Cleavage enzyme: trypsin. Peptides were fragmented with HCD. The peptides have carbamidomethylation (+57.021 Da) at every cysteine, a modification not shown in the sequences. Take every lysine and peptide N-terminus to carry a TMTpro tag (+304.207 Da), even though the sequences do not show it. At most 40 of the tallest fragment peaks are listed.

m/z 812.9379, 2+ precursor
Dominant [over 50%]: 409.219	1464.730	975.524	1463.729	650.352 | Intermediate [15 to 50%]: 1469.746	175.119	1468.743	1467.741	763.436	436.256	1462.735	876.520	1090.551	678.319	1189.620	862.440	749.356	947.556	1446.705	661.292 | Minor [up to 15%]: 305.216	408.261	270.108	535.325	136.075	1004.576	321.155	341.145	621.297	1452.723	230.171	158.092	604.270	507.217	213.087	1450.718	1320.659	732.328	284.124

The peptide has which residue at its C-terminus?
That is arginine (R).

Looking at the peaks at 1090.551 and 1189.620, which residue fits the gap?
Here the gap is 99.069, a match for valine (V) with its residue mass of 99.068.

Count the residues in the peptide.
Length: 12 residues.

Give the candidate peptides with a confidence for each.
1) MVDILAGPDAYR, probability 99%

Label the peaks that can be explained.
imm Y = 136.075; y1-NH3 = 158.092; y1 = 175.119; int(PD) = 213.087; int(GPD) = 270.108; int(PDA) = 284.124; tag ion = 305.216; y2-NH3 = 321.155; int(AGPD) = 341.145; a1 = 408.261; y3 = 409.219; b1 = 436.256; y4-NH3 = 507.217; b2 = 535.325; y5-NH3 = 604.270; y5 = 621.297; b3 = 650.352; y6-NH3 = 661.292; y6 = 678.319; y7-NH3 = 732.328; y7 = 749.356; b4 = 763.436; y8 = 862.440; b5 = 876.520; b6 = 947.556; y9 = 975.524; b7 = 1004.576; y10 = 1090.551; y11 = 1189.620

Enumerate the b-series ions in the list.
b1, b2, b3, b4, b5, b6 and b7.

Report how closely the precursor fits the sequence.
The error is -0.2 ppm relative to the theoretical m/z of 812.9380.